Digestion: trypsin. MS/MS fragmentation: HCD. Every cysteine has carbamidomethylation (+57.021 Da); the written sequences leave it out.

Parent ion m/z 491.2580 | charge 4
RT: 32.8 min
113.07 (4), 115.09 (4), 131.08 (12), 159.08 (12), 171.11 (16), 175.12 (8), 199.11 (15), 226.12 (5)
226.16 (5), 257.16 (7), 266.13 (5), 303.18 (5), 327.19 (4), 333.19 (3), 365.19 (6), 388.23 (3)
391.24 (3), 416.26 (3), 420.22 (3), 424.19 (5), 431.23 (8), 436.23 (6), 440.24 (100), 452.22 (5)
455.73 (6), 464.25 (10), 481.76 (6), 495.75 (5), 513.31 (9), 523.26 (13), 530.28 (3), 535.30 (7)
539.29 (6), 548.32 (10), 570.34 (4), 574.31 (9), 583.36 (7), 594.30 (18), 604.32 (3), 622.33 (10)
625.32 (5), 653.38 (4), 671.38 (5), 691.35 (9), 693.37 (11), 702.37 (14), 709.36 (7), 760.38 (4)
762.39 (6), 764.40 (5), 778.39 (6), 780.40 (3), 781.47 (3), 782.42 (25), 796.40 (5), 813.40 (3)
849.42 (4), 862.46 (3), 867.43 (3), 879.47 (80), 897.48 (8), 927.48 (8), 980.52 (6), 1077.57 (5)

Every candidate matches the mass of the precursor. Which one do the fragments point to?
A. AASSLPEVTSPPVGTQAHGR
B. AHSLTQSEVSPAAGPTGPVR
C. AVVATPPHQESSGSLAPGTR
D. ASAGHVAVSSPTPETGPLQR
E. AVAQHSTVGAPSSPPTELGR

ASAGHVAVSSPTPETGPLQR, labeled D. Compare the matched b and y ions: 4 for A, 2 for B, 3 for C, 14 for D and 3 for E.

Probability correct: 99%
Peak identities:
* 131.08 = a2
* 159.08 = b2
* 171.11 = internal VA
* 175.12 = y1
* 199.11 = internal PT
* 257.16 = y4^2
* 266.13 = internal AGH
* 303.18 = y2
* 327.19 = y6-H2O^2
* 365.19 = internal AGHV
* 416.26 = y3
* 440.24 = y8-H2O^2
* 513.31 = y4
* 523.26 = b6
* 539.29 = y10-H2O^2
* 570.34 = y5
* 594.30 = b7
* 653.38 = y6-H2O
* 671.38 = y6
* 693.37 = b8
* 762.39 = b9-H2O
* 780.40 = b9
* 782.42 = y7-H2O
* 849.42 = b10-H2O
* 867.43 = b10
* 879.47 = y8-H2O
* 897.48 = y8
* 980.52 = y9-H2O
* 1077.57 = y10-H2O